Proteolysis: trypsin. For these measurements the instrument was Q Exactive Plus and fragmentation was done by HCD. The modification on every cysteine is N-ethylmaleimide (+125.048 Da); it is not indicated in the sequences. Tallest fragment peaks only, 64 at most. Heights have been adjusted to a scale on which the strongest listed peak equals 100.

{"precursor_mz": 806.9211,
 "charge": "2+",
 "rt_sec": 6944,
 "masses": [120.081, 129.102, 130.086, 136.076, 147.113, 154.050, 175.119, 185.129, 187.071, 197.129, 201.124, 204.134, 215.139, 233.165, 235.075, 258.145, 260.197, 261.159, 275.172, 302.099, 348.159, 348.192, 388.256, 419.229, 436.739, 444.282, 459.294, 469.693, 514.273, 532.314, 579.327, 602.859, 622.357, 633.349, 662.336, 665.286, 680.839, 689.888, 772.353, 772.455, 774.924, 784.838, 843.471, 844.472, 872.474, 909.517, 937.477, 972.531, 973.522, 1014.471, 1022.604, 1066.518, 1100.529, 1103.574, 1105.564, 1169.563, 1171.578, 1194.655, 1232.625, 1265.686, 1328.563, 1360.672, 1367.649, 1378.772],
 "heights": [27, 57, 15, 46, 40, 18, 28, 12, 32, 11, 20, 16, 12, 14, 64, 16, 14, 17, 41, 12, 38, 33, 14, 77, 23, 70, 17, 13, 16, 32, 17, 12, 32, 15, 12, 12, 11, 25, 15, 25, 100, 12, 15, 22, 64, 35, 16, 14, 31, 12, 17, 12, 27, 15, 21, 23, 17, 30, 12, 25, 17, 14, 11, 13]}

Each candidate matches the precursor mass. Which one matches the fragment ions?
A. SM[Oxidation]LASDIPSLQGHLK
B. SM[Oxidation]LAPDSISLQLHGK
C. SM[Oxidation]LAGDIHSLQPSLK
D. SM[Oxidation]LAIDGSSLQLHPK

C. Tally of matched b and y ions: 9 for A, 9 for B, 14 for C and 11 for D.

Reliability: 99%
Annotation: prec-CH4SO++ 774.924, y4+ 444.282, b2+ 235.075, y1-H2O+ 129.102, y1+ 147.113, b3+ 348.159, y8+ 909.517, y11+ 1194.655, y7+ 772.455, y13++ 689.888, y12+ 1265.686, b11+ 1169.563, b11-CH4SO+ 1105.564, y9+ 1022.604, y1-NH3+ 130.086, y12++ 633.349, y2+ 260.197, y13+ 1378.772